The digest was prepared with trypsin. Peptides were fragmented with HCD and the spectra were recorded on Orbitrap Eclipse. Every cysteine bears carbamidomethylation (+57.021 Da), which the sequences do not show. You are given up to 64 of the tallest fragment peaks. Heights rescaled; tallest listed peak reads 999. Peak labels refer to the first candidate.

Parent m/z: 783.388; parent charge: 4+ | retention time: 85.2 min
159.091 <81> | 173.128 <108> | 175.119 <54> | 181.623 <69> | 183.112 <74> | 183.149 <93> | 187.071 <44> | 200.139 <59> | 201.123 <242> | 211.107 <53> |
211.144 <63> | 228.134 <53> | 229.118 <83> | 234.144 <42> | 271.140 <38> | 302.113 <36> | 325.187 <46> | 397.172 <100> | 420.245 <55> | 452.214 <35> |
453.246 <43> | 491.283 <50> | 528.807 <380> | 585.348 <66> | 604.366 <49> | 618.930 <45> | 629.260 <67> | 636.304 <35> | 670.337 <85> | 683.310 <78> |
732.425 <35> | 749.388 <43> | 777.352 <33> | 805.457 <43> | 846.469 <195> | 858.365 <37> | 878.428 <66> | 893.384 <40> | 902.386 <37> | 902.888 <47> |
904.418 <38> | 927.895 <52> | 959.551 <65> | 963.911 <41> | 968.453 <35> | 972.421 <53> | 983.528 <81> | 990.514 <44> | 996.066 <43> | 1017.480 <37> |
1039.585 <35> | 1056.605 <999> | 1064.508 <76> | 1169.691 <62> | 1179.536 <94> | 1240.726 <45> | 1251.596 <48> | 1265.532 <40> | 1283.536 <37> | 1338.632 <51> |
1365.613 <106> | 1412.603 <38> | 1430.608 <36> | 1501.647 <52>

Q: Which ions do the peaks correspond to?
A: int. LP-CO (183.149), int. EG (187.071), int. IN-CO (200.139), a2 (201.123), b2-H2O (211.107), int. LP (211.144), int. IN (228.134), b2 (229.118), y2 (234.144), int. PIN (325.187), b4-H2O (397.172), y4 (420.245), int. PINQ (453.246), y5 (491.283), y10++ (528.807), y11++ (585.348), y6 (604.366), b6-H2O (629.260), y7 (732.425), y8 (846.469), b16-H2O++ (893.384), b16++ (902.386), b16++ 13C (902.888), y9 (959.551), b18-H2O++ (972.421), y10-NH3 (1039.585), y10 (1056.605), y11 (1169.691), y12 (1240.726), b11-H2O (1265.532), b11 (1283.536), b12-H2O (1412.603), b12 (1430.608), b13 (1501.647)

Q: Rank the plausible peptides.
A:
* EVEGMTPEHCIFASNTSALPINQIASVSK, 99%

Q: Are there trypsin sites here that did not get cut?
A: No missed sites.

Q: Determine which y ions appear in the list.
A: y2, y4, y5, y6, y7, y8, y9, y10, y11 and y12.

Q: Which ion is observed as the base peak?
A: Assignment for m/z 1056.605: y10, i.e. the last 10 residues (PINQIASVSK), charge 1+.

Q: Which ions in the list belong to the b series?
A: b2, b11, b12, b13 and b16.